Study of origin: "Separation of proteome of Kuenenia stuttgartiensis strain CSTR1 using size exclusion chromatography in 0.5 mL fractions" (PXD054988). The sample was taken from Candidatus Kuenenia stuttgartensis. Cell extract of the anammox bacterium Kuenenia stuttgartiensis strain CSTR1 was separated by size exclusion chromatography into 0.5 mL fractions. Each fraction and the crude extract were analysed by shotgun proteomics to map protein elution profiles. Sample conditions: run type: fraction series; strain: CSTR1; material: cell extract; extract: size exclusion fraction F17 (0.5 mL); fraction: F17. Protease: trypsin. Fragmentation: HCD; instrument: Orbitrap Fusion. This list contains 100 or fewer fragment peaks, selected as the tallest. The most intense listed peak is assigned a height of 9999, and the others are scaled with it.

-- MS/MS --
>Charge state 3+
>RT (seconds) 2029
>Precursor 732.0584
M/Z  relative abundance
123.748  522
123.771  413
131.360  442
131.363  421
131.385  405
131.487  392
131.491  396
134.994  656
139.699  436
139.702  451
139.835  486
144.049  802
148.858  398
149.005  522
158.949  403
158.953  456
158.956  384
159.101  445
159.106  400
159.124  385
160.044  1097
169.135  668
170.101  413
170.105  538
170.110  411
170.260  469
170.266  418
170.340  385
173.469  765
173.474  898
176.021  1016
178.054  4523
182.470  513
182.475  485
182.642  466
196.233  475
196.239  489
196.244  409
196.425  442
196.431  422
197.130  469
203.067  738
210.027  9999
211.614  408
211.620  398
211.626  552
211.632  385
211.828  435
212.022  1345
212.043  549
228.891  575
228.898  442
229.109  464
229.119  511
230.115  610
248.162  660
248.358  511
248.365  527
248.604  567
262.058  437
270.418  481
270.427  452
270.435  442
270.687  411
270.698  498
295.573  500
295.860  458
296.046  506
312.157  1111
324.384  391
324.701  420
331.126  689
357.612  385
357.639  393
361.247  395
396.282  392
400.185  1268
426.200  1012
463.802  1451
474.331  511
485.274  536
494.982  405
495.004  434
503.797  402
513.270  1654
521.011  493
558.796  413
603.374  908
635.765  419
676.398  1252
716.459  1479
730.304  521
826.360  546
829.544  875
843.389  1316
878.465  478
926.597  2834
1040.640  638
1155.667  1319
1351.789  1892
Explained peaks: 248.162 is y2 +TK, 361.247 is y3 +I, 474.331 is y4 +I, 603.374 is y5 +E, 716.459 is y6 +I, 829.544 is y7 +L, 926.597 is y8 +P, 463.802 is y8^2, 1040.640 is y9 +N, 1155.667 is y10 +D, 1351.789 is y12 +PV, 676.398 is y12^2, 203.067 is b2 +SD, 331.126 is b3 +Q, 730.304 is b7, 843.389 is b8 +I, 826.360 is b8-NH3, 312.157 is int(PVD), 400.185 is int(PSTN), 426.200 is int(PVDN), 513.270 is int(PSTNI)
Interpretation: SDQPSTNIPVDNPLIEIITK
Confidence: 0.99
Elemental formula: C96H160N24O34; Theoretical neutral mass: 2193.1529 Da; Precursor error: +0.2 ppm; Backbone bonds with an ion: 13 of 19; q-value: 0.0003; Protein: Putative succinyl-diaminopimelate desuccinylase (dapE, Q1Q1P1); Species: Kuenenia stuttgartiensis; Cleavage: one end was not made by the enzyme; Residues whose order the peaks leave open: S1-D2, P4-N7, P9-V10, T19-K20